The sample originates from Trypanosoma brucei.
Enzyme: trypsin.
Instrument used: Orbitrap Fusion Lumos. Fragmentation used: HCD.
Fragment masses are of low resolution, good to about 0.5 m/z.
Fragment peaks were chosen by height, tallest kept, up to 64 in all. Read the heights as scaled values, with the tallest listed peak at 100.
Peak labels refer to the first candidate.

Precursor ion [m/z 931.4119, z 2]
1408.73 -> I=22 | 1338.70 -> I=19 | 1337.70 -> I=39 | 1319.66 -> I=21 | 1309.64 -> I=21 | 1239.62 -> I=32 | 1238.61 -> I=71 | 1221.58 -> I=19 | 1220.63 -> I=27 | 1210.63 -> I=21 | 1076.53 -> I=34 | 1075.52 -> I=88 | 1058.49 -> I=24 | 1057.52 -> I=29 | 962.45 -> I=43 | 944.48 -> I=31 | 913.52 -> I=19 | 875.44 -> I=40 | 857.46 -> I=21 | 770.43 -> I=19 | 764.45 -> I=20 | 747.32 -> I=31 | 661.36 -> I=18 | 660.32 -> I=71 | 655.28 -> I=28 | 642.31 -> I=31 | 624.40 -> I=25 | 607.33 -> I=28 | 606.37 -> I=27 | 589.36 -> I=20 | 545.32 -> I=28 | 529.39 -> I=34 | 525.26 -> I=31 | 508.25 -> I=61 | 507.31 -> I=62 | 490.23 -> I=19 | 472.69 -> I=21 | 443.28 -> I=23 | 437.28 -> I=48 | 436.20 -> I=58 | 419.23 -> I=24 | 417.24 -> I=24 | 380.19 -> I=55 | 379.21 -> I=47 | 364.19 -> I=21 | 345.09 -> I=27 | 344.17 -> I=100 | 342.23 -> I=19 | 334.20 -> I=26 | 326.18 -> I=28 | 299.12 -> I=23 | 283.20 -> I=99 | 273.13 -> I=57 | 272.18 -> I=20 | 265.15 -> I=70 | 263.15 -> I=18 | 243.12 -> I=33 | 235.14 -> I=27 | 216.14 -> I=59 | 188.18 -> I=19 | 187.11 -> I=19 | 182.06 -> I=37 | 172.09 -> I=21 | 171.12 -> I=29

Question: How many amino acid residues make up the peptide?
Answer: Peptide length = 17 residues.

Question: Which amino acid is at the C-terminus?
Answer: Y, tyrosine.

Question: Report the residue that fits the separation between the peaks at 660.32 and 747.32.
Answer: The match is serine (S): gap 87.00, residue mass 87.03.

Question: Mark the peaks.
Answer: {"182.06": "y_1 +Y", "283.20": "y_2 +T", "525.26": "y_5 +AGN", "624.40": "y_6 +V", "187.11": "b_2 +AD", "417.24": "b_4 +DD", "545.32": "b_5 +K", "660.32": "b_6 +D", "747.32": "b_7 +S", "875.44": "b_8 +Q", "962.45": "b_9 +S", "1075.52": "b_10 +L", "1238.61": "b_11 +Y", "1337.70": "b_12 +V", "1408.73": "b_13 +A", "380.19": "y_3-NH3", "507.31": "y_5-H2O", "606.37": "y_6-H2O", "607.33": "y_6-NH3", "770.43": "y_7-NH3", "642.31": "b_6-H2O", "857.46": "b_8-H2O", "1057.52": "b_10-H2O", "1220.63": "b_11-H2O", "1319.66": "b_12-H2O", "1210.63": "a_11", "1309.64": "a_12", "661.36": "b_6 isotope", "1076.53": "b_10 isotope", "1239.62": "b_11 isotope", "1338.70": "b_12 isotope"}

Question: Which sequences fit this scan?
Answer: ADDDKDSQSLYVAGNTY
Posterior probability: 99%

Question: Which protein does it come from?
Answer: Fructose-bisphosphate aldolase, glycosomal (ALD, P07752), residues 356 to 372.

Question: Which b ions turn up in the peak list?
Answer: b2, b4, b5, b6, b7, b8, b9, b10, b11, b12 and b13.

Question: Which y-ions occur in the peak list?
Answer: y1, y2, y5 and y6.

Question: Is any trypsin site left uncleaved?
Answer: The count is 1, after K5.